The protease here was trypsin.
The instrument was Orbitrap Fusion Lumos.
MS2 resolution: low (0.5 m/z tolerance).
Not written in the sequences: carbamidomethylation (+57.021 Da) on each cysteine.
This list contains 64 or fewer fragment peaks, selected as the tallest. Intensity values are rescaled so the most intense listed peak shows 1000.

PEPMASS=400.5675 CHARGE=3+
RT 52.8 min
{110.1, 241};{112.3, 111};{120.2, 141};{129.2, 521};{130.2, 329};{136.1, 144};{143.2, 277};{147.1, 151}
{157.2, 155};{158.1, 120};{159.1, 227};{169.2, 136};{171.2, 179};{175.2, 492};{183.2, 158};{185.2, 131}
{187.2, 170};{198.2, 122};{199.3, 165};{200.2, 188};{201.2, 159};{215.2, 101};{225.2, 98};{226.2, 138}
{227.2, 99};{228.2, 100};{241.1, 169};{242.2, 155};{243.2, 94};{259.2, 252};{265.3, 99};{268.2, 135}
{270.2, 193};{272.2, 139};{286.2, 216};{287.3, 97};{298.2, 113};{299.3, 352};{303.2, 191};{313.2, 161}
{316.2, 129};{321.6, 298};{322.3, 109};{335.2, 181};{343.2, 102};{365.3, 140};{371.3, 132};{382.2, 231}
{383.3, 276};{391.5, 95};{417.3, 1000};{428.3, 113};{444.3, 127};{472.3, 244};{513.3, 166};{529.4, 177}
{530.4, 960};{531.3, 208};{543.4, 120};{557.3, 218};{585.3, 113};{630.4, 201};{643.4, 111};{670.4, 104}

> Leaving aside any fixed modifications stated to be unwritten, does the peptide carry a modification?
Negative.

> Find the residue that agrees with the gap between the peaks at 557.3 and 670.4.
The interval measures 113.1 and matches leucine or isoleucine (L/I), residue mass 113.1.

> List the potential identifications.
IKEWILNQR
How sure: 0.99

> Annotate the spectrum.
y1-18: 157.2
imm. W: 159.1
y1: 175.2
b2-17: 225.2
y2-17: 286.2
y2: 303.2
y5(2+): 322.3
b3: 371.3
y3: 417.3
b8(2+) or y4-17: 513.3
y4: 530.4
y4 M+1: 531.3
b4: 557.3
y5: 643.4
b5: 670.4

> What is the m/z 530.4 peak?
For m/z 530.4, the assignment is y4: the last 4 residues (LNQR), charge 1+.